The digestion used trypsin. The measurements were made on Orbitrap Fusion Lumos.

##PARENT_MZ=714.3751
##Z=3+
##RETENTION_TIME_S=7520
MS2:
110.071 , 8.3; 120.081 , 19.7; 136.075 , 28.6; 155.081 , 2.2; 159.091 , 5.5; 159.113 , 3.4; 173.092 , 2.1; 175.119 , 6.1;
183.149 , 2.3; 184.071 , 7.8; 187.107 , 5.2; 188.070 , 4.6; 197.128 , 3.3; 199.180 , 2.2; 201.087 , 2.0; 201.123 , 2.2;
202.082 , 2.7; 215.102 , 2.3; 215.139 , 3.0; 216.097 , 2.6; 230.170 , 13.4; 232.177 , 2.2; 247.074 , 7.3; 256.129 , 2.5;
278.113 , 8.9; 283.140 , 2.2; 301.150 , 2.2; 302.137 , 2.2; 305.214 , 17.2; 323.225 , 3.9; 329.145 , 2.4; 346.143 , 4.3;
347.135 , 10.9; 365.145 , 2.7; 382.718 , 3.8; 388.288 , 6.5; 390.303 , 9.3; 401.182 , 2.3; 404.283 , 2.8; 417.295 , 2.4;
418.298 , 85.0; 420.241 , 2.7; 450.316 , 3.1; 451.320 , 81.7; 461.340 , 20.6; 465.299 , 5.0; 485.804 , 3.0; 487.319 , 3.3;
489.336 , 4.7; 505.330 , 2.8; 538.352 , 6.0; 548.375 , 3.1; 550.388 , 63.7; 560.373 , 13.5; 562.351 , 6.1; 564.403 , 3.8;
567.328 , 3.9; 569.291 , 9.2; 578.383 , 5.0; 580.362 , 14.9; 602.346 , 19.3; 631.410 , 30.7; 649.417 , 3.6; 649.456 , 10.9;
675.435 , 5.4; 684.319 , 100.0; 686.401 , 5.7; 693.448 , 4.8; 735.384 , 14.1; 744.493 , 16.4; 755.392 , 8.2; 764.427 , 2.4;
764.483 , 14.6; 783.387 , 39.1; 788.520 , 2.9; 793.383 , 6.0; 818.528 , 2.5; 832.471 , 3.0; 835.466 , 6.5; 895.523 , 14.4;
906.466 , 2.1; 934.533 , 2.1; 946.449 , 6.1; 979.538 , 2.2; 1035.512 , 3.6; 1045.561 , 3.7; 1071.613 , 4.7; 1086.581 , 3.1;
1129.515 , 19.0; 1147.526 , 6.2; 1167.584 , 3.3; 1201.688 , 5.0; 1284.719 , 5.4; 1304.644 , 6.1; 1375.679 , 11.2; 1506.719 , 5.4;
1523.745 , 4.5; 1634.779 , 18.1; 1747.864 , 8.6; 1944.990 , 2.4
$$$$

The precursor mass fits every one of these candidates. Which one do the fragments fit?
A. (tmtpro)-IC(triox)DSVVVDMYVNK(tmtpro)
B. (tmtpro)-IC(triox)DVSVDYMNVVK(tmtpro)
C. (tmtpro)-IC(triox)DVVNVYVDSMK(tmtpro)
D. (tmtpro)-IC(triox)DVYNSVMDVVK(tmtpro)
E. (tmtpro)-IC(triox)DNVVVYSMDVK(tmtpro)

D: (tmtpro)-IC(triox)DVYNSVMDVVK(tmtpro). Compare the matched b and y ions: 4 for A, 7 for B, 5 for C, 11 for D and 5 for E.

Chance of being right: 90%
Ion assignments: 684.319 (b3), 418.298 (b1), 451.320 (y1), 550.388 (y2), 783.387 (b4), 136.075 (immonium Y), 1129.515 (b7-H2O), 305.214 (cleaved tag), 764.483 (y4), 895.523 (y5), 649.456 (y3), 347.135 (int(YNS-H2O)), 390.303 (a1), 569.291 (b2), 278.113 (int(YN)), 755.392 (a4), 184.071 (int(NS-H2O)), 247.074 (int(MD)), 1147.526 (b7), 946.449 (b5), 187.107 (int(SV)), 346.143 (int(VMD)), 159.113 (int(SV-CO)), 365.145 (int(YNS)), 202.082 (int(NS)), 215.102 (int(DV)), 283.140 (int(NSV-H2O)), 301.150 (int(NSV))